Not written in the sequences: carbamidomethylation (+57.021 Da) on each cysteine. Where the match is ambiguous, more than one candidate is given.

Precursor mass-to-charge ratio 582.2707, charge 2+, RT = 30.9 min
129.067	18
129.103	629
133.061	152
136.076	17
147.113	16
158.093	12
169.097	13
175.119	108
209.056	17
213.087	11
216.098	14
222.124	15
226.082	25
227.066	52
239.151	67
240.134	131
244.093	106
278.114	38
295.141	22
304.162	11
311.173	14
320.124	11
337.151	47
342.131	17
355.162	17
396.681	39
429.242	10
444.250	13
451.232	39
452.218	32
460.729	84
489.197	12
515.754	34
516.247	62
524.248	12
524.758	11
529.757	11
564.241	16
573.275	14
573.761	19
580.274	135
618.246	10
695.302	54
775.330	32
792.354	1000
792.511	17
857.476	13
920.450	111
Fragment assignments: {"y1-NH3+": 158.093, "y1+": 175.119, "internal PD": 213.087, "a2+": 216.098, "b2-H2O+": 226.082, "b2-NH3+": 227.066, "b2+": 244.093, "y2+": 304.162, "internal PDE": 342.131, "b3-NH3+": 355.162, "y6++": 396.681, "y3+": 451.232, "b4-NH3+": 452.218, "y7++": 460.729, "internal PDEF": 489.197, "y8-H2O++": 515.754, "y8-NH3++": 516.247, "y8++": 524.758, "precursor-NH3++": 573.761, "y4+": 580.274, "internal PDEFE": 618.246, "y5+": 695.302, "y6-NH3+": 775.330, "y6+": 792.354, "y7+": 920.450}
Peptide call: DQKPDEFER
Estimated confidence: 99%
Modified residues: none | Formula: C49H74N14O19 | Mass error: +1.2 ppm | Share of listed intensity explained: 61% | Bond coverage: 8 of 8 | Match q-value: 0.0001 | From protein: CHK kinase-like domain-containing protein (101744771, A0A8R2DNN7)

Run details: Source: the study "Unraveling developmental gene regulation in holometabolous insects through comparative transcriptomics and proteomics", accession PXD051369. Taxon: Bombyx mori. Conditions of this sample: material: whole animal; time: pupa, day 3 post-pupation; stage: pupa. Protease used: trypsin. Precursors were fragmented using HCD; instrument: Orbitrap Exploris 480.